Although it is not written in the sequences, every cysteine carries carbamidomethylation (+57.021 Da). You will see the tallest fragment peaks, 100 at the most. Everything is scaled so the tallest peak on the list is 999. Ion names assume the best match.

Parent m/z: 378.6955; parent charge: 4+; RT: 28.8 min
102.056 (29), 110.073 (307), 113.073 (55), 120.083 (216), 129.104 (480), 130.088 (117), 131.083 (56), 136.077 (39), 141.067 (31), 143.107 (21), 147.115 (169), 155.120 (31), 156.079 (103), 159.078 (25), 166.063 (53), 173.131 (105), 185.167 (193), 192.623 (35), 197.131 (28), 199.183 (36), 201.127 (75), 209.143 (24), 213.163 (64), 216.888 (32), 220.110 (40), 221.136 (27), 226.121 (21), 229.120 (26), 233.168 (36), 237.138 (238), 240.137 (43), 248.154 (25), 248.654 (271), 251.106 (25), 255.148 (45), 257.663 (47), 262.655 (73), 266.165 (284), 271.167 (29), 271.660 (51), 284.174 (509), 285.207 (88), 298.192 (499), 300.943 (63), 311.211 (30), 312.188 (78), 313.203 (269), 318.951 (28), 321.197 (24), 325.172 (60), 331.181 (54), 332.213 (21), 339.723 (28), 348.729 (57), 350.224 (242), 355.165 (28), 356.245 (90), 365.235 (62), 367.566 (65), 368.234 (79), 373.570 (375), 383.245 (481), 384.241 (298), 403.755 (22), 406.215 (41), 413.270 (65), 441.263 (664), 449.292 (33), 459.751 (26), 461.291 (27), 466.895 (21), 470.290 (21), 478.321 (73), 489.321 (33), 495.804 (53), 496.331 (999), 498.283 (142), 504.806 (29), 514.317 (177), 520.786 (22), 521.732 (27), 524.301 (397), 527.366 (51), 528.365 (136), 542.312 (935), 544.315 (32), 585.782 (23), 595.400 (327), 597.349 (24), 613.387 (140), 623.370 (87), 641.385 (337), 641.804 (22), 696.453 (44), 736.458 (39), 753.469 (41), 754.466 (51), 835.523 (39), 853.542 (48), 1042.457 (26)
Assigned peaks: 147.12 = y1 | 406.22 = y3 | 325.17 = y5^2+ | 1042.46 = y8 | 521.73 = y8^2+ | 585.78 = y9^2+ | 466.90 = y11^3+ | 213.16 = b2 | 129.10 = y1-H2O | 130.09 = y1-NH3 | 331.18 = y2-H2O | 185.17 = a2 | 102.06 = Imm-E | 136.08 = Imm-Y
Likeliest peptide: LVEKDYDDKGW(+15.99)K - possible, 40%

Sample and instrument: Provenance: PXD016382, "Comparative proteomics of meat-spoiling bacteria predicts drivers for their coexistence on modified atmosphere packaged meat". Sample details: material: bacterial cells; medium: meat simulation medium; time: exponential growth phase. Peptides were generated by digestion with trypsin. The spectra come from Q Exactive HF-X, and fragmentation was by HCD.